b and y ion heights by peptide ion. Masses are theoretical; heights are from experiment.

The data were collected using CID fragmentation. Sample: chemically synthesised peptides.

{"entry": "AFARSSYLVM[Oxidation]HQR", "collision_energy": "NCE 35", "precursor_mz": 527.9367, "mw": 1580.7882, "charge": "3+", "mz": [152.092, 175.119, 219.113, 220.622, 223.629, 267.145, 290.150, 294.140, 303.178, 310.661, 343.674, 392.193, 400.216, 440.236, 446.251, 448.735, 481.747, 498.269, 533.283, 568.779, 571.787, 587.272, 620.315, 640.316, 646.830, 682.349, 686.340, 704.346, 755.883, 783.378, 799.424, 896.462, 962.488, 995.531, 1049.520, 1142.566, 1279.625], "relInt": [1, 11, 4, 15, 2, 3, 1, 13, 38, 1, 23, 6, 14, 75, 8, 24, 4, 22, 2, 4, 5, 100, 10, 16, 3, 31, 55, 21, 7, 63, 9, 80, 1, 24, 1, 8, 1], "ann": ["y_2^2+", "y_1", "b_2", "y_3^2+", "b_4^2+", "b_5^2+", "b_3", "y_4^2+", "y_2", "b_6^2+", "y_5^2+", "b_7^2+", "y_6^2+", "y_3", "b_4", "b_8^2+", "y_7^2+", "b_9^2+", "b_5", "y_9^2+", "b_10^2+", "y_4", "b_6", "b_11^2+", "y_10^2+", "y_11^2+", "y_5", "b_12^2+", "y_12^2+", "b_7", "y_6", "b_8", "y_7", "b_9", "y_8", "b_10", "b_11"]}

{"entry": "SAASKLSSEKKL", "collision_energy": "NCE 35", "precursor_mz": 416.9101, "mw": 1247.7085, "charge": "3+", "mz": [132.102, 159.076, 194.650, 223.124, 230.114, 259.171, 260.197, 279.666, 302.687, 317.146, 323.182, 346.203, 366.698, 388.292, 402.745, 431.219, 445.241, 466.792, 495.267, 510.308, 517.334, 545.827, 558.325, 559.314, 581.346, 604.366, 645.357, 691.398, 732.389, 804.483, 861.431, 932.578, 989.526], "relInt": [1, 12, 1, 1, 2, 1, 2, 1, 2, 1, 1, 1, 1, 9, 1, 1, 1, 3, 1, 19, 1, 100, 2, 5, 7, 1, 1, 1, 1, 1, 1, 1, 1], "ann": ["y_1", "b_2", "y_3^2+", "b_5^2+", "b_3", "y_4^2+", "y_2", "b_6^2+", "y_5^2+", "b_4", "b_7^2+", "y_6^2+", "b_8^2+", "y_3", "y_7^2+", "b_9^2+", "b_5", "y_8^2+", "b_10^2+", "y_9^2+", "y_4", "y_10^2+", "b_6", "b_11^2+", "y_11^2+", "y_5", "b_7", "y_6", "b_8", "y_7", "b_9", "y_8", "b_10"]}

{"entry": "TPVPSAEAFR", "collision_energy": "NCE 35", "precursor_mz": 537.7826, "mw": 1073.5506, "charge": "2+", "mz": [175.119, 199.108, 298.176, 322.187, 340.672, 389.198, 393.224, 395.229, 438.732, 482.261, 487.259, 522.267, 553.298, 593.304, 680.336, 682.341, 753.378, 777.389, 876.457, 900.446, 973.510], "relInt": [1, 6, 30, 1, 1, 14, 2, 1, 26, 1, 3, 1, 1, 1, 5, 1, 1, 100, 8, 1, 1], "ann": ["y_1", "b_2", "b_3", "y_2", "y_6^2+", "y_7^2+", "y_3", "b_4", "y_8^2+", "b_5", "y_9^2+", "y_4", "b_6", "y_5", "y_6", "b_7", "b_8", "y_7", "y_8", "b_9", "y_9"]}

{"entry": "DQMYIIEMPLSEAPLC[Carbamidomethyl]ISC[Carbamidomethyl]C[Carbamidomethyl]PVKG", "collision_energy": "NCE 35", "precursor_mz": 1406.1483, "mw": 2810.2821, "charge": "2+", "mz": [400.255, 538.197, 560.286, 651.281, 681.322, 720.317, 764.365, 789.360, 807.349, 893.407, 894.428, 920.433, 959.948, 1024.448, 1024.470, 1080.464, 1121.501, 1137.554, 1193.548, 1234.585, 1284.606, 1290.600, 1321.617, 1361.637, 1450.659, 1490.680, 1521.696, 1577.712, 1618.749, 1690.796, 1731.833, 1787.849, 1891.864, 1918.889], "relInt": [1, 7, 3, 15, 1, 6, 11, 1, 24, 30, 26, 9, 1, 51, 51, 19, 3, 5, 3, 10, 2, 100, 6, 46, 7, 14, 20, 23, 1, 1, 4, 100, 1, 16], "ann": ["y_4", "b_4", "y_5", "b_5", "y_12^2+", "y_6", "b_6", "y_14^2+", "y_7", "b_7", "y_16^2+", "y_8", "y_17^2+", "b_8", "y_18^2+", "y_9", "b_9", "y_20^2+", "y_10", "b_10", "y_22^2+", "y_11", "b_11", "y_12", "b_12", "y_13", "b_13", "y_14", "b_14", "y_15", "b_15", "y_16", "b_16", "y_17"]}

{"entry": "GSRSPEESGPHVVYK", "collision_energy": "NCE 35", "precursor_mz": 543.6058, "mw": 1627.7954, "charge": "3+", "mz": [194.601, 205.126, 243.127, 301.162, 307.648, 310.176, 323.190, 371.716, 372.170, 388.194, 400.227, 409.245, 415.686, 443.743, 444.196, 485.247, 508.264, 508.313, 561.252, 572.785, 610.786, 614.289, 621.312, 645.372, 660.321, 664.828, 741.852, 742.425, 743.332, 786.394, 799.446, 830.364, 886.478, 887.385, 984.438, 1015.521, 1121.497, 1144.563, 1319.634], "relInt": [1, 1, 4, 4, 3, 16, 5, 25, 25, 3, 14, 11, 4, 100, 100, 4, 26, 26, 23, 1, 22, 25, 2, 8, 88, 8, 99, 99, 84, 3, 11, 8, 10, 14, 1, 2, 1, 1, 1], "ann": ["b_4^2+", "y_3^2+", "b_5^2+", "b_3", "b_6^2+", "y_2", "y_5^2+", "y_6^2+", "b_7^2+", "b_4", "y_7^2+", "y_3", "b_8^2+", "y_8^2+", "b_9^2+", "b_5", "y_9^2+", "y_4", "b_11^2+", "y_10^2+", "b_12^2+", "b_6", "y_11^2+", "y_5", "b_13^2+", "y_12^2+", "b_14^2+", "y_6", "b_7", "y_14^2+", "y_7", "b_8", "y_8", "b_9", "b_10", "y_9", "b_11", "y_10", "b_13"]}

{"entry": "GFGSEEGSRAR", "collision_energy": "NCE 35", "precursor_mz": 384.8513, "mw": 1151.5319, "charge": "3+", "mz": [175.119, 201.632, 205.097, 245.148, 246.156, 262.119, 273.659, 338.180, 349.151, 402.702, 446.218, 454.199, 474.728, 489.289, 489.717, 546.311, 548.263, 607.236, 664.257, 675.353, 907.390], "relInt": [1, 1, 13, 1, 1, 1, 1, 1, 1, 2, 5, 1, 100, 1, 1, 1, 1, 1, 1, 1, 1], "ann": ["y_1", "y_3^2+", "b_2", "y_4^2+", "y_2", "b_3", "y_5^2+", "y_6^2+", "b_4", "y_7^2+", "y_8^2+", "b_9^2+", "y_9^2+", "y_4", "b_10^2+", "y_5", "y_10^2+", "b_6", "b_7", "y_6", "b_9"]}

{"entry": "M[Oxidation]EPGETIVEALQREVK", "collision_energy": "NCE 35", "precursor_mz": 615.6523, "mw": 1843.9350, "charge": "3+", "mz": [188.116, 246.181, 266.166, 277.085, 330.195, 374.138, 375.224, 422.256, 431.159, 486.777, 531.325, 536.311, 560.202, 592.854, 643.377, 659.383, 661.250, 707.899, 736.409, 772.468, 774.334, 784.936, 800.388, 843.505, 849.457, 849.922, 873.402, 972.547, 1002.445, 1071.616, 1073.482, 1184.700, 1186.566, 1314.625], "relInt": [1, 1, 1, 5, 1, 1, 1, 1, 1, 1, 1, 1, 1, 1, 2, 1, 1, 1, 3, 1, 1, 100, 2, 1, 2, 2, 1, 1, 1, 1, 1, 1, 1, 1], "ann": ["y_3^2+", "y_2", "y_4^2+", "b_2", "y_5^2+", "b_3", "y_3", "y_7^2+", "b_4", "y_8^2+", "y_4", "y_9^2+", "b_5", "y_10^2+", "y_11^2+", "y_5", "b_6", "y_12^2+", "y_13^2+", "y_6", "b_7", "y_14^2+", "b_14^2+", "y_7", "y_15^2+", "b_15^2+", "b_8", "y_8", "b_9", "y_9", "b_10", "y_10", "b_11", "b_12"]}

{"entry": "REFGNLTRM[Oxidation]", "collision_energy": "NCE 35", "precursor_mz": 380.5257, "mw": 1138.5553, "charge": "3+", "mz": [166.053, 212.105, 217.113, 245.624, 268.647, 286.151, 302.646, 322.154, 325.668, 354.179, 359.188, 409.711, 423.202, 427.713, 433.219, 487.762, 490.241, 492.234, 536.286, 604.284, 650.329, 717.368, 818.416], "relInt": [16, 6, 1, 4, 12, 3, 10, 51, 8, 4, 57, 15, 100, 1, 10, 13, 10, 2, 16, 43, 1, 4, 1], "ann": ["y_1", "y_3^2+", "b_3^2+", "b_4^2+", "y_4^2+", "b_2", "b_5^2+", "y_2", "y_5^2+", "y_6^2+", "b_6^2+", "b_7^2+", "y_3", "y_7^2+", "b_3", "b_8^2+", "b_4", "y_8^2+", "y_4", "b_5", "y_5", "b_6", "b_7"]}

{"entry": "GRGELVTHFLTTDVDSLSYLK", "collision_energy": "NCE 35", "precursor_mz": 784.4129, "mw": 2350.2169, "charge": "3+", "mz": [257.143, 260.197, 271.151, 312.192, 357.201, 400.194, 413.221, 423.260, 425.730, 462.755, 499.264, 510.292, 513.278, 520.269, 555.806, 606.330, 612.346, 621.317, 623.376, 656.854, 710.408, 713.394, 714.367, 751.393, 763.902, 819.922, 821.415, 825.435, 850.453, 864.931, 870.446, 919.980, 921.473, 924.504, 964.989, 976.522, 997.521, 1039.531, 1046.521, 1069.554, 1103.063, 1110.605, 1140.578, 1147.605, 1211.653, 1241.626, 1312.701, 1354.710, 1427.728, 1501.778, 1526.796, 1638.837, 1641.823], "relInt": [1, 2, 1, 1, 3, 5, 3, 4, 79, 1, 90, 12, 4, 1, 100, 23, 20, 2, 5, 16, 23, 31, 80, 5, 53, 8, 29, 28, 31, 5, 9, 2, 14, 30, 19, 4, 9, 41, 13, 8, 15, 4, 46, 1, 2, 72, 1, 41, 1, 13, 1, 1, 1], "ann": ["b_5^2+", "y_2", "b_3", "y_5^2+", "b_7^2+", "b_4", "y_7^2+", "y_3", "b_8^2+", "y_8^2+", "b_9^2+", "y_4", "b_5", "y_9^2+", "b_10^2+", "b_11^2+", "b_6", "y_11^2+", "y_5", "b_12^2+", "y_6", "b_7", "b_13^2+", "y_13^2+", "b_14^2+", "y_14^2+", "b_15^2+", "y_7", "b_8", "b_16^2+", "y_15^2+", "y_16^2+", "b_17^2+", "y_8", "b_18^2+", "y_17^2+", "b_9", "y_9", "b_19^2+", "y_19^2+", "b_20^2+", "b_10", "y_10", "y_20^2+", "b_11", "y_11", "b_12", "y_12", "b_13", "y_13", "b_14", "y_14", "b_15"]}

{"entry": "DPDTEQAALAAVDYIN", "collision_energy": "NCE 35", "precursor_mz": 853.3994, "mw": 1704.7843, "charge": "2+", "mz": [246.145, 409.208, 429.162, 524.235, 558.204, 623.304, 686.263, 694.341, 757.300, 765.378, 828.337, 878.462, 941.421, 949.499, 1012.458, 1020.536, 1083.495, 1148.595, 1182.564, 1277.637, 1297.591, 1378.685, 1460.654], "relInt": [1, 3, 1, 25, 4, 25, 10, 45, 23, 51, 31, 16, 87, 11, 79, 5, 49, 3, 100, 1, 16, 1, 9], "ann": ["y_2", "y_3", "b_4", "y_4", "b_5", "y_5", "b_6", "y_6", "b_7", "y_7", "b_8", "y_8", "b_9", "y_9", "b_10", "y_10", "b_11", "y_11", "b_12", "y_12", "b_13", "y_13", "b_14"]}

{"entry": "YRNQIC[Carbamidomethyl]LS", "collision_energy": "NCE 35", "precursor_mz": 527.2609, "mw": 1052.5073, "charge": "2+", "mz": [219.134, 320.172, 338.182, 379.165, 418.198, 434.215, 474.740, 492.249, 562.273, 620.307, 675.357, 734.350, 835.388, 890.451, 948.472], "relInt": [10, 4, 1, 22, 24, 2, 100, 8, 4, 1, 26, 3, 23, 1, 2], "ann": ["y_2", "b_2", "b_5^2+", "y_3", "b_6^2+", "b_3", "b_7^2+", "y_4", "b_4", "y_5", "b_5", "y_6", "b_6", "y_7", "b_7"]}